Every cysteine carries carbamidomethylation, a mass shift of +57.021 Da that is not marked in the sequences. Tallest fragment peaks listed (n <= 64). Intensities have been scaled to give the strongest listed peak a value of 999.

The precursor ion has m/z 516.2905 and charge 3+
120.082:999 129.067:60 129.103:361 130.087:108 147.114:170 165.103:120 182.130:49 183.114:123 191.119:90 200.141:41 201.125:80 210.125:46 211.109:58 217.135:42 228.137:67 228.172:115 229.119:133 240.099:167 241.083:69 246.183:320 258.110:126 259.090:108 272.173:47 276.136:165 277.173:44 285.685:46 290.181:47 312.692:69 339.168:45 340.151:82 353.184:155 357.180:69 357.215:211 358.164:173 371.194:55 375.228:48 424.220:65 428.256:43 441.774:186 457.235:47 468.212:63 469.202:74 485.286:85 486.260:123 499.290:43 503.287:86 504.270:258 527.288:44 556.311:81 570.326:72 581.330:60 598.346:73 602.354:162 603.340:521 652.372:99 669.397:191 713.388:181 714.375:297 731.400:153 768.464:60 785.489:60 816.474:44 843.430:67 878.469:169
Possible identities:
#1 VKEQLAFQVEQ(deam)VK: 98%
Molecular formula: C70H115N17O22
Precursor mass error: +6.1 ppm
Bonds covered: 9 of 12
Measured neutral mass: 1545.850 Da
Order not fixed by the main ion series: V1-K2, Q4-A6
Fragment assignments: 120.082: imm(F); 603.340: y_5+; 129.103: y_1-H2O+; 246.183: y_2+; 714.375: y_6-NH3+; 504.270: y_4+; 357.215: b_3+; 669.397: b_6+; 713.388: y_6-H2O+; 358.164: internal VEQ(deam); 147.114: y_1+; 878.469: y_7+; 240.099: internal EQ-H2O; 276.136: internal FQ; 353.184: internal EQL-H2O; 731.400: y_6+; 229.119: internal VE; 258.110: internal EQ; 486.260: y_4-H2O+; 228.172: b_2+; 130.087: y_1-NH3+; 652.372: b_6-NH3+; 340.151: internal VEQ(deam)-H2O; 201.125: internal VE-CO; 357.180: internal QVE; 228.137: internal QV; 581.330: b_5-NH3+; 211.109: internal VE-H2O; 371.194: internal EQL; 375.228: y_3+; 457.235: internal VEQ(deam)V; 339.168: internal QVE-H2O; 816.474: b_7+; 499.290: internal KEQL; 200.141: internal QV-CO

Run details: Sample organism: Homo sapiens. Peptides were produced with trypsin as the protease. The fragments were produced by HCD.